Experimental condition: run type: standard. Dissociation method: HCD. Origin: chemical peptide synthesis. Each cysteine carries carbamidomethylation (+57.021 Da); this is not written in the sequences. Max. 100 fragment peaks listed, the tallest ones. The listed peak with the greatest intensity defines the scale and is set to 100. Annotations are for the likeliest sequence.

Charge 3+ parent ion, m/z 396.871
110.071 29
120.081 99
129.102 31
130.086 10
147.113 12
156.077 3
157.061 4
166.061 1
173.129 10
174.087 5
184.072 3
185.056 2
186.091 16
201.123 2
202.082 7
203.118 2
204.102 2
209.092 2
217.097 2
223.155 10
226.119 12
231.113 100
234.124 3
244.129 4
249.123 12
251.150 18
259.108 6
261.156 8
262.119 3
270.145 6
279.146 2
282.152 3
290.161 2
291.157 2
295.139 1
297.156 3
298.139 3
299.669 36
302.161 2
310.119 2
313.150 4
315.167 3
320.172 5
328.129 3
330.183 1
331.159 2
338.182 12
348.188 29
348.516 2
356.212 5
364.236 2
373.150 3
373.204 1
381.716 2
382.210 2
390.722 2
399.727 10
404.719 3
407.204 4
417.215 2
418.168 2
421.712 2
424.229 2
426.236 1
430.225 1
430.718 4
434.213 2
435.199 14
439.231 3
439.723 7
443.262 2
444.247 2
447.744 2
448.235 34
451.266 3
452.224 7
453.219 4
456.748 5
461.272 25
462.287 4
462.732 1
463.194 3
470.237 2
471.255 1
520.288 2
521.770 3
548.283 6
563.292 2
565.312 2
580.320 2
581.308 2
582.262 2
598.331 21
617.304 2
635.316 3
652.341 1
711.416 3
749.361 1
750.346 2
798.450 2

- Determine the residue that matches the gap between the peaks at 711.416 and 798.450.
  Gap of 87.034 observed, consistent with residue mass 87.032 for serine (S).

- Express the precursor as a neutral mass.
  1187.591 Da, calculated as (m/z − 1.00728) × 3.

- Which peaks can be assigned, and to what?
  - y1 +K, 147.113
- y2 +N, 261.156
- y3 +S, 348.188
- y4 +I, 461.272
- y5 +H, 598.331
- y5++, 299.669
- y6 +L, 711.416
- y6++, 356.212
- y7 +S, 798.450
- y7++, 399.727
- y8++ +N, 456.748
- y1-H2O, 129.102
- y1-NH3, 130.086
- y2-NH3, 244.129
- y3-NH3, 331.159
- y4-H2O, 443.262
- y4-NH3, 444.247
- y5-H2O, 580.320
- y5-NH3, 581.308
- y5-NH3++, 291.157
- y7-H2O++, 390.722
- y8-H2O++, 447.744
- y8-NH3++, 448.235
- y9-NH3++, 521.770
- b2-H2O, 259.108
- b3-H2O, 373.150
- a2, 249.123
- internal-SL-CO, 173.129
- internal-NS-CO, 174.087
- internal-NS-H2O, 184.072
- internal-SL, 201.123
- internal-NS, 202.082
- internal-LH-CO, 223.155
- internal-FN-CO, 234.124
- internal-LH, 251.150
- internal-FN, 262.119
- internal-NSL-H2O, 297.156
- internal-NSL, 315.167
- internal-SLH-H2O, 320.172
- internal-SLH, 338.182
- internal-LHI, 364.236
- internal-SLHI, 451.266
- internal-NSLH, 452.224
- immonium H, 110.071
- immonium F, 120.081

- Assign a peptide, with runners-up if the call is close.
  EFNSLHISNK
Conf.: confident

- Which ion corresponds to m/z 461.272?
  m/z 461.272, ion y4, the last 4 residues (ISNK), charge 1+.

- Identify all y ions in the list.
  y1, y2, y3, y4, y5, y6, y7 and y8.